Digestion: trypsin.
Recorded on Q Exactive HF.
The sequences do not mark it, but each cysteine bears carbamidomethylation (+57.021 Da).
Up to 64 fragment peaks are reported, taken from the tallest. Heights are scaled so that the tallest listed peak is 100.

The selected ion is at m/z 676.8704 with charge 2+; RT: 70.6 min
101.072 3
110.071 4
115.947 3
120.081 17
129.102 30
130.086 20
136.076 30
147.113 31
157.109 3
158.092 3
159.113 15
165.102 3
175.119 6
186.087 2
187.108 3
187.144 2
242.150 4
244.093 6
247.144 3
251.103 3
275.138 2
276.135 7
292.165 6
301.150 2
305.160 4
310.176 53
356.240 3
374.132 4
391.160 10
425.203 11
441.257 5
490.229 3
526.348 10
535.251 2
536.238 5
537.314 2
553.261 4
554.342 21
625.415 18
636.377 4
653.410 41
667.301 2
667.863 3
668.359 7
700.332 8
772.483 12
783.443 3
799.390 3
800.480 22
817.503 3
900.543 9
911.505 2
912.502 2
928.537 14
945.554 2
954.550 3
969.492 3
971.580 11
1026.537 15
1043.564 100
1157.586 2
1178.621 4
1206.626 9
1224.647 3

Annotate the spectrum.
imm. Q = 101.072, imm. F = 120.081, y1-H2O = 129.102, y1-NH3 = 130.086, imm. Y = 136.076, y1 = 147.113, int QD = 244.093, int VF = 247.144, int FQ = 276.135, y2-H2O = 292.165, y2 = 310.176, a3 = 356.240, int FQD = 391.160, y3 = 425.203, b4 = 441.257, int VFQD = 490.229, a5 = 526.348, y4-H2O = 535.251, y4-NH3 = 536.238, b5-NH3 = 537.314, y4 = 553.261, b5 = 554.342, a6 = 625.415, b6-NH3 = 636.377, b6 = 653.410, p-H2O++ = 667.863, p-NH3++ = 668.359, y5 = 700.332, a7 = 772.483, b7 = 800.480, a8 = 900.543, b8-NH3 = 911.505, b8-NH3 isotope = 912.502, b8 = 928.537, b9-NH3 = 1026.537, b9 = 1043.564, y10-H2O = 1178.621, b10 = 1206.626

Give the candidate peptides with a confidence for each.
#1 RNIGIVFQDYK, 99%